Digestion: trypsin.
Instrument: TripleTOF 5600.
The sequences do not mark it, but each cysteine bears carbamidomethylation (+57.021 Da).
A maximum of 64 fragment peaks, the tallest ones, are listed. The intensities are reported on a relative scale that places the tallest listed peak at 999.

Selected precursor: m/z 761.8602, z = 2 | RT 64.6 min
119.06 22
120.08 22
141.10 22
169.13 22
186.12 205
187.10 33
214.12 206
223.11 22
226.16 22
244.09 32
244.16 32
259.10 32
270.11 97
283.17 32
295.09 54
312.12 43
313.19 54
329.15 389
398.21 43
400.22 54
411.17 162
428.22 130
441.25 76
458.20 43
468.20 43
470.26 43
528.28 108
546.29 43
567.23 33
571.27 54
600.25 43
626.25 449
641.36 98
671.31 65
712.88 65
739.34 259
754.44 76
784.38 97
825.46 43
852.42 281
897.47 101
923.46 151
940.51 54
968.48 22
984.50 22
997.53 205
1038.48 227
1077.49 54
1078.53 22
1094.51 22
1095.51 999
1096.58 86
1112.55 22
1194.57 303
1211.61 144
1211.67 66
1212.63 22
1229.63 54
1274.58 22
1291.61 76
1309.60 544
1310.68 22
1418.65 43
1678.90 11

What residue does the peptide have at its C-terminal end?
It is lysine (K).

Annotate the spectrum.
244.16 → y2+
626.25 → y5+
739.34 → y6+
852.42 → y7+
923.46 → y8+
1038.48 → y9+
1095.51 → y10+
1194.57 → y11+
1309.60 → y12+
214.12 → b2+
329.15 → b3+
428.22 → b4+
600.25 → b6+
784.38 → b8+
897.47 → b9+
984.50 → b10+
1112.55 → b11+
441.25 → y4-H3PO4+
528.28 → y5-H3PO4+
641.36 → y6-H3PO4+
754.44 → y7-H3PO4+
940.51 → y9-H3PO4+
997.53 → y10-H3PO4+
1077.49 → y10-H2O+
1096.58 → y11-H3PO4+
1310.68 → y13-H3PO4+
312.12 → b3-NH3+
468.20 → b5-NH3+
186.12 → a2+
400.22 → a4+
244.09 → internal-GDA

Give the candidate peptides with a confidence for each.
NVDVGDALISQS[Phospho]PK
Probability correct: 99%